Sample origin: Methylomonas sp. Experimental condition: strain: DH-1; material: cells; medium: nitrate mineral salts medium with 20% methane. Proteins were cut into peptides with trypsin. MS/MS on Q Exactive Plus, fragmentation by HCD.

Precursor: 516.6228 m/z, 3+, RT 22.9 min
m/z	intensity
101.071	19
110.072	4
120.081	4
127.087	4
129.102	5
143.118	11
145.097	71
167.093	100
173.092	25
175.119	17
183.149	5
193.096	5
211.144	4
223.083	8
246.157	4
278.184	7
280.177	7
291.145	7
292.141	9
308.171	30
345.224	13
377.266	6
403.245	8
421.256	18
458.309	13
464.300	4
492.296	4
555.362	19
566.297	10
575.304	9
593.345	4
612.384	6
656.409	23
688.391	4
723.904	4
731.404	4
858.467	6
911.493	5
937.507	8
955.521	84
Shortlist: {"TAILH[Carbamidomethyl]PSDTPLVAR": "90%"}
Mods: carbamidomethylation on H5
Share of listed intensity explained: 67%
Cleavages seen: 11 of 13
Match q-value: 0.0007
Observed mass: 1546.847 Da
Order taken from the database: S7-D8
Annotated peaks: 110.07 (imm. H), 145.10 (a2), 173.09 (b2), 175.12 (y1), 183.15 (internal-PL-CO), 211.14 (internal-PL), 246.16 (y2), 278.18 (y5^2), 280.18 (internal-LH[Carbamidomethyl]-CO), 292.14 (internal-H[Carbamidomethyl]P), 308.17 (internal-LH[Carbamidomethyl]), 345.22 (y3), 421.26 (internal-ILH[Carbamidomethyl]), 458.31 (y4), 492.30 (internal-AILH[Carbamidomethyl]), 555.36 (y5), 566.30 (y10-H2O^2), 575.30 (y10^2), 593.35 (b5), 656.41 (y6), 688.39 (y12^2), 723.90 (y13^2), 858.47 (y8), 937.51 (y9-H2O), 955.52 (y9)